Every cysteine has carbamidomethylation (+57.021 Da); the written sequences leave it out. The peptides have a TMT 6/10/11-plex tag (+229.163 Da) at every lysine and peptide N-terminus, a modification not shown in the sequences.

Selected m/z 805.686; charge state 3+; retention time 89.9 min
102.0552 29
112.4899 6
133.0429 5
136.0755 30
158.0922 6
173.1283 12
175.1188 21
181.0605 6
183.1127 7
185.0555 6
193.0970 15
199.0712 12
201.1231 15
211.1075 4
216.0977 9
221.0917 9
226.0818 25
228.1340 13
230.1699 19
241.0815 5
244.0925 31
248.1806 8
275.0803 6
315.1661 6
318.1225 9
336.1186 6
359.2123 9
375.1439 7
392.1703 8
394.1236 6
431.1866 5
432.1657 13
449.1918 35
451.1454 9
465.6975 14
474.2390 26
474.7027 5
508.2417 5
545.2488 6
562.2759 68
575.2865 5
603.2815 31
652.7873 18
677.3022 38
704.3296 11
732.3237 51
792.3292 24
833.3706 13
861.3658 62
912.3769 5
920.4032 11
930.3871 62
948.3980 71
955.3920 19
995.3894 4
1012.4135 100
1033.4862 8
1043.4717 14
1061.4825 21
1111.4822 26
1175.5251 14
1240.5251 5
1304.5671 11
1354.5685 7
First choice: EDEEESLNEVGYDDIGGCR
Est. probability: 99%
Mods: only the fixed ones
Cleavages seen: 17 of 18
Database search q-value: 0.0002
Neutral mass: 2414.036 Da
Fragment annotation:
102.06 imm(E)
133.04 imm(C(cam))
136.08 imm(Y)
158.09 y1-NH3
173.13 internal-SL-CO
175.12 y1
183.11 internal-SL-H2O
193.10 internal-GY-CO
201.12 internal-SL
216.10 internal-NE-CO
221.09 internal-GY
226.08 internal-NE-H2O
228.13 internal-LN
230.17 intact tag
244.09 internal-NE
275.08 internal-GGC
315.17 internal-SLN
318.12 y2-NH3
336.12 internal-GYD
359.21 b1
375.14 y3-NH3
392.17 y3
394.12 internal-YDD
432.17 y4-NH3
449.19 y4
451.15 internal-GYDD
474.24 b2
545.25 y5-NH3
562.28 y5
575.29 a3
603.28 b3
677.30 y6
704.33 a4
732.32 b4
792.33 y7
833.37 a5
861.37 b5
920.40 a6
930.39 b6-H2O
948.40 b6
955.39 y8
995.39 y9-NH3
1012.41 y9
1033.49 a7
1043.47 b7-H2O
1061.48 b7
1111.48 y10
1175.53 b8
1240.53 y11
1304.57 b9
1354.57 y12

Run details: Sample from Mus musculus. The sample: material: primary lung fibroblasts; tmt channels: control, hypoosmotic, hyperosmotic, low temperature, high temperature (duplicates) mixed in one run. The proteins had been digested by trypsin. Instrument = Q Exactive; fragmentation = HCD.